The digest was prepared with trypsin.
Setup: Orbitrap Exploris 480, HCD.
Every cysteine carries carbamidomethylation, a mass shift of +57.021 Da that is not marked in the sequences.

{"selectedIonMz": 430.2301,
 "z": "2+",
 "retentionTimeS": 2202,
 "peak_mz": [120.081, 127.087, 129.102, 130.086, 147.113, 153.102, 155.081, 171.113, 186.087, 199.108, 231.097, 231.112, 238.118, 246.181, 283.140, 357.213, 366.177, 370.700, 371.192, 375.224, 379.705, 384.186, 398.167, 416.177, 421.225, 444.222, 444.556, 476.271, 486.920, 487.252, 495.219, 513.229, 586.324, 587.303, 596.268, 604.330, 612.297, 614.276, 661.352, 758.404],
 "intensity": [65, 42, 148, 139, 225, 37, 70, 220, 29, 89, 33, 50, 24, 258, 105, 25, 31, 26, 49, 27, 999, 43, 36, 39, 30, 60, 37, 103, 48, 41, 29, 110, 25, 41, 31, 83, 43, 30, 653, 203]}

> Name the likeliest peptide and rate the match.
TPGQTEVK [0.99]

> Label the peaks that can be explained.
y7²⁺ (379.71); y6 (661.35); y2 (246.18); y1 (147.11); a2 (171.11); y7 (758.40); y1-H2O (129.10); y1-NH3 (130.09); PGQTE internal (513.23); PGQ internal (283.14); y4 (476.27); b2 (199.11); y5 (604.33); PG internal (155.08); y7-NH3²⁺ (371.19); PGQTEV internal (612.30); b4 (384.19); PG-CO internal (127.09); y5-NH3 (587.30); GQTE internal (416.18); TE internal (231.10); b6-H2O (596.27); b4-H2O (366.18); precursor-H2O²⁺ (421.23); b6 (614.28); GQ internal (186.09); y3 (375.22); y7-H2O²⁺ (370.70); y3-H2O (357.21); y5-H2O (586.32); b3-H2O (238.12)

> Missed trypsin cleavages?
It has none.